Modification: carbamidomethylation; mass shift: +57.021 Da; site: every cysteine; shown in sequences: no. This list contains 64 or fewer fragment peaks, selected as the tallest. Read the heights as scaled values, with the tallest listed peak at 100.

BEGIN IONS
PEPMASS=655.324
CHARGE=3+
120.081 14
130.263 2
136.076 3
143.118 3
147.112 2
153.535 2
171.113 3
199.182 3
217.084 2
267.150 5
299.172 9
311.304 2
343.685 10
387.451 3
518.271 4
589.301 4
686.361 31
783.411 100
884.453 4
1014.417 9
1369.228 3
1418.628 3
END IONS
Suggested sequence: AVQMYTSEGLTPPAGAGASR
ID confidence: strong, 90%
Modifications: none | Cleavages seen: 7 of 19 | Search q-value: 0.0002 | Protein: LOW QUALITY PROTEIN: nuclear pore complex protein Nup205 (LOC113493667, A0A7E5VGK5) | Residues: 427-446 | Precursor neutral mass: 1962.950 Da
Peak assignments: y6 518.271 | y7 589.301 | y8 686.361 | y8++ 343.685 | y9 783.411 | y10 884.453 | b2 171.113 | b3 299.172 | a2 143.118 | int. SE 217.084 | immonium Y 136.076

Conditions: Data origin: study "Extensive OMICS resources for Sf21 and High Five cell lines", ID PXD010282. Species in the dataset: Spodoptera frugiperda and Trichoplusia ni. Conditions of this sample: strain: High Five; material: cells; extract: tryptic peptides, high pH reversed-phase prefractionated; method: MaxQuant Andromeda peak list, HCD FTMS. Protease used: trypsin. Charge deconvolution was applied to those fragments whose charge was readable.